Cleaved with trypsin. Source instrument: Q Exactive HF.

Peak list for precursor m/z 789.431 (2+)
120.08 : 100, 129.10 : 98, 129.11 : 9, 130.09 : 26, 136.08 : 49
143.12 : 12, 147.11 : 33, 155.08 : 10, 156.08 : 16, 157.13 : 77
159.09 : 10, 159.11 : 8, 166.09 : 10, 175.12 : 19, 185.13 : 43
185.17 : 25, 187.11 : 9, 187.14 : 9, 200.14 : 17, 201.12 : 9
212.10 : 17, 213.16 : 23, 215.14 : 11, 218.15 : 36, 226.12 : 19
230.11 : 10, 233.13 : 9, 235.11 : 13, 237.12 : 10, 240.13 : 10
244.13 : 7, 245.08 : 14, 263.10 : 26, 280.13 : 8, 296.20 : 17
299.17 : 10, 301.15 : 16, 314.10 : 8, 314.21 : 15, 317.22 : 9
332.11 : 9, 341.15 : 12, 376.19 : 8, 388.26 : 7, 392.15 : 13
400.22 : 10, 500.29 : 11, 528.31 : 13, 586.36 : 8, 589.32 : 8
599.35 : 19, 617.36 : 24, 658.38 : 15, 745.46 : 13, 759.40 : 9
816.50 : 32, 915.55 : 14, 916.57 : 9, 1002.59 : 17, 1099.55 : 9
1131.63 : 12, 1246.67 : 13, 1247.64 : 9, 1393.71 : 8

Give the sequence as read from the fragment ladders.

The neutral mass is 1576.847 Da for the 2+ precursor at m/z 789.431.

y-ion ladder, read starting at the C-terminus, from H2O plus a proton (19.018):
y1 147.11: +128.09 = K
y2 218.15: +71.04 = A
y3 317.22: +99.07 = V
y4 388.26: +71.04 = A
y6 617.36: +229.10 = a gap that fits Q + T (order open)
y7 745.46: +128.10 = K
y8 816.50: +71.04 = A
y9 915.55: +99.05 = V
y10 1002.59: +87.04 = S
y11 1131.63: +129.04 = E
y12 1246.67: +115.04 = D
Intact peptide (MH+) less the final y ion: 331.18 = a gap, left open

What the steps support is [331.18 Da]DESVAK[229.10 Da]AVAK; they leave the rest open.

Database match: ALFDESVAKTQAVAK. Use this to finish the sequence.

331.18: ALF, 331.190 by calculation
229.10: TQ, 229.106 by calculation
Total: 1576.846 Da calculated, 1576.847 Da from the precursor.

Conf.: very strong, 99%
Peaks accounted for: 147.11 y1, 218.15 y2, 317.22 y3, 388.26 y4, 617.36 y6, 745.46 y7, 816.50 y8, 915.55 y9, 1002.59 y10, 1131.63 y11, 1246.67 y12, 185.13 b2, 129.10 y1-H2O, 130.09 y1-NH3, 200.14 y2-H2O, 201.12 y2-NH3, 599.35 y6-H2O, 157.13 a2, 159.11 int(SV-CO), 187.11 int(SV), 212.10 int(TQ-H2O), 230.11 int(TQ), 235.11 int(FD-CO), 245.08 int(DE), 263.10 int(FD), 299.17 int(QAV), 301.15 int(TQA), 314.10 int(DES-H2O), 332.11 int(DES), 376.19 int(LFD), 392.15 int(FDE), 400.22 int(TQAV), 120.08 imm. F